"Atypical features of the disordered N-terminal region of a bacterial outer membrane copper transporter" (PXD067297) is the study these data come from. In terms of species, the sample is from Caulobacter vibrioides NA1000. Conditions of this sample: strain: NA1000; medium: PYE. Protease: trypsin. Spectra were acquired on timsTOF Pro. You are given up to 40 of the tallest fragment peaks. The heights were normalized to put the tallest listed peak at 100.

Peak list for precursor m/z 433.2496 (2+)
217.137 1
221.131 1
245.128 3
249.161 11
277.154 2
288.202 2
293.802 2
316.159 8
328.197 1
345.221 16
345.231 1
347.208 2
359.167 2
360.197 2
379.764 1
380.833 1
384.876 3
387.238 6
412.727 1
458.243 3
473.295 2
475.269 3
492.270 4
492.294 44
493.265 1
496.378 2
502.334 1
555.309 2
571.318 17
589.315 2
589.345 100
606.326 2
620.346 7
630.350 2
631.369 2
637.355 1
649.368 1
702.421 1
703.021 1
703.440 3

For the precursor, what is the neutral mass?
Evaluating 2 × (m/z − 1.00728) gives 864.485 Da.

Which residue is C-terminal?
Arginine, symbol R.

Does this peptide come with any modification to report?
Modifications to report: none.

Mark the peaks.
m/z 245.128: internal PF
m/z 249.161: a2
m/z 277.154: b2
m/z 328.197: y3-NH3
m/z 345.221: y3
m/z 475.269: y4-NH3
m/z 492.294: y4
m/z 589.345: y5
m/z 702.421: y6

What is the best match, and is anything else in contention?
YLPFAVR
How sure: highly likely